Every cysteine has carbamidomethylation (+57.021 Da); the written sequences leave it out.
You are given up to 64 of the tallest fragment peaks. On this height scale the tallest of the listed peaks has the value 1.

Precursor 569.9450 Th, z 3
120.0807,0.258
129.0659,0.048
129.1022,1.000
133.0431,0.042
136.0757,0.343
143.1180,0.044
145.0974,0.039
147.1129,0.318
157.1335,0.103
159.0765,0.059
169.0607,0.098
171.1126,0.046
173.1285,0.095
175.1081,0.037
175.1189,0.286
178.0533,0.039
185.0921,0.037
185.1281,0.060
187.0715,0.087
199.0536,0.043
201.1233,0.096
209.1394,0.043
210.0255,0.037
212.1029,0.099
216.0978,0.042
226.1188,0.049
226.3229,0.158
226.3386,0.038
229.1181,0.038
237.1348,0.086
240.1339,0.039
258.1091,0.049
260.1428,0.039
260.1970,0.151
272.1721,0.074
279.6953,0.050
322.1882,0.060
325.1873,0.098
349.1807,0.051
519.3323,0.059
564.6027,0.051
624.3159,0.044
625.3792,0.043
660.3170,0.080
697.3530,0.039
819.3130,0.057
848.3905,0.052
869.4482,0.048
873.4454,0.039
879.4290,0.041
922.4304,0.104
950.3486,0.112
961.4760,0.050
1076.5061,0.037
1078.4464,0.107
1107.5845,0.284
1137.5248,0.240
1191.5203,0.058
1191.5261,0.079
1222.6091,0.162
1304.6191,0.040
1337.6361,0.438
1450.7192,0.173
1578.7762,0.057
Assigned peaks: {"147.1129": "y1+", "260.1970": "y2+", "519.3323": "y4+", "1107.5845": "y9+", "1222.6091": "y10+", "1337.6361": "y11+", "1450.7192": "y12+", "1578.7762": "y14+", "187.0715": "b2+", "258.1091": "b3+", "129.1022": "y1-H2O+", "660.3170": "y11-H2O++", "169.0607": "b2-H2O+", "159.0765": "a2+"}
Candidates:
  EGALDDTRDSEMKLK - high
Molecular formula: C69H118N20O28S
Mass error: -0.8 ppm
Explained intensity: 44%
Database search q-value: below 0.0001
Source protein: Clusterin (Clu, P05371)
Location: 81-95
Measured neutral mass: 1706.813 Da
Residues the ladder does not order: T7-E11, M12-K13

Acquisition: The sample was obtained from Rattus norvegicus. Protein cleavage by trypsin. Data acquired on Orbitrap Exploris 480.